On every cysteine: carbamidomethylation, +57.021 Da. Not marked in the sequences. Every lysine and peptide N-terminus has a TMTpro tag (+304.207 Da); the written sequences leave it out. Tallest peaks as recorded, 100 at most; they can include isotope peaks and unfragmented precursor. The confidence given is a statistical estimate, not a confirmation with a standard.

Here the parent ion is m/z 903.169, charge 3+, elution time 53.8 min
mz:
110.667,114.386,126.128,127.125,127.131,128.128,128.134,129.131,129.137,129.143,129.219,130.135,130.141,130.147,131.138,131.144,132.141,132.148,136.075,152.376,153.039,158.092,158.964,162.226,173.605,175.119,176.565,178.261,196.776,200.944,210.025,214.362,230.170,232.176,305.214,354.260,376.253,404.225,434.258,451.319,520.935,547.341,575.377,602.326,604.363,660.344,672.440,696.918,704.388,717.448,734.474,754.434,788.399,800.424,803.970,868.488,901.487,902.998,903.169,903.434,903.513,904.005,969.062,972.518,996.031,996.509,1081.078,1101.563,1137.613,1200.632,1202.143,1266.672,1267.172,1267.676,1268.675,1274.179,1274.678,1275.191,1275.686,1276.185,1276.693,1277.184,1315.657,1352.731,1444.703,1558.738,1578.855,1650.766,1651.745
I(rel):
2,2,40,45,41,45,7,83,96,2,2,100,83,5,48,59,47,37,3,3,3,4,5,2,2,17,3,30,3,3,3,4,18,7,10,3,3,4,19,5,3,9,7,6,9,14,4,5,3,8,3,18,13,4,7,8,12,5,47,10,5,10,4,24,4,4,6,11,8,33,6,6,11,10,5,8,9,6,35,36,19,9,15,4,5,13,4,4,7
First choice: ELGLKNEDVEALQQQQTR (prob. 99%)
Modified residues: only the fixed ones
Matched intensity: 76%
Bond coverage: 15 of 17
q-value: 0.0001
Protein: RILP-like protein 1 (Rilpl1, Q9JJC6)
Residues: 183-200
Species: Mus musculus
Peak labels: reporter ion 126.13, reporter ion 127.13, reporter ion 127.13, reporter ion 128.13, reporter ion 128.13, reporter ion 129.13, reporter ion 129.14, reporter ion 129.14, reporter ion 130.14, reporter ion 130.14, reporter ion 130.15, reporter ion 131.14, reporter ion 131.14, reporter ion 132.14, reporter ion 132.15, y1-NH3 158.09, y1 175.12, tag ion 305.21, y3 404.23, b1 434.26, b2 547.34, b5++ 575.38, b3 604.36, y5 660.34, b7++ 696.92, b4 717.45, b8++ 754.43, y6 788.40, b9++ 803.97, b10++ 868.49, y7 901.49, parent+++ 903.17, y8 972.52, y14++ 996.03, y16++ 1081.08, y9 1101.56, y17++ 1137.61, y10 1200.63, y11 1315.66, y12 1444.70, y13 1558.74

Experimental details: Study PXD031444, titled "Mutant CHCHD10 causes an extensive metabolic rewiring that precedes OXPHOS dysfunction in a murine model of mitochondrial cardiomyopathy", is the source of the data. Sample origin: Mus musculus. Sample details: material: heart. Proteins were subjected to digestion with trypsin. Fragmentation was carried out by HCD, with Orbitrap Fusion Lumos as the instrument.